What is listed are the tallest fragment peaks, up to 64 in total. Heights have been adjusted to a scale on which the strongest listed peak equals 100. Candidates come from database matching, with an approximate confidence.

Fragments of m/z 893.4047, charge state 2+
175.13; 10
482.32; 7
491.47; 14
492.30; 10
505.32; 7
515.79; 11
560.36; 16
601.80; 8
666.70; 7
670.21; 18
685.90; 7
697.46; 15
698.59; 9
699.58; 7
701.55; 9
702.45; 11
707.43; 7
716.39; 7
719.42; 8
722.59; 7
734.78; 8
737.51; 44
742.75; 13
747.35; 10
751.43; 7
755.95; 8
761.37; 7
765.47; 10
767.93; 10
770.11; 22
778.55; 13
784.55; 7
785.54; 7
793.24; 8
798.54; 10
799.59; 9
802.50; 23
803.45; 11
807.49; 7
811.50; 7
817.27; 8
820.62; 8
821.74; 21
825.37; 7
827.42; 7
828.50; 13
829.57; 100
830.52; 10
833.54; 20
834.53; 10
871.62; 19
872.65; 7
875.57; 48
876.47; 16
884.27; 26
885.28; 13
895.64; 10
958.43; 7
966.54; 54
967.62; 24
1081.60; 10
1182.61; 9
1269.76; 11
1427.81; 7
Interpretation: TEQGTSTDPATHAQGER
Probability correct: 0.99
Modified residues: none
Calculated monoisotopic mass: 1784.7925 Da
Cleavages seen: 11 of 16
Protein match: Uncharacterized protein (TGME49_209680, S8GKF2)
Location: 441-457
Order taken from the database: T1-E2, P9-A10, A13-E16
Annotated peaks: 175.13: y1 +R, 560.36: y5, 697.46: y6 +H, 798.54: y7 +T, 966.54: y9 +PA, 1081.60: y10 +D, 1182.61: y11 +T, 1269.76: y12 +S, 685.90: y13 2+ +T, 1427.81: y14 +G, 778.55: y15 2+ +Q, 820.62: b8, 802.50: b8-H2O, 698.59: y6 M+1, 967.62: y9 M+1

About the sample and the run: The sample material stems from Toxoplasma gondii. Peptides were generated by digestion with trypsin. What were the spectra measured on? Orbitrap Eclipse. Low-resolution MS/MS; allow 0.5 m/z on fragment masses.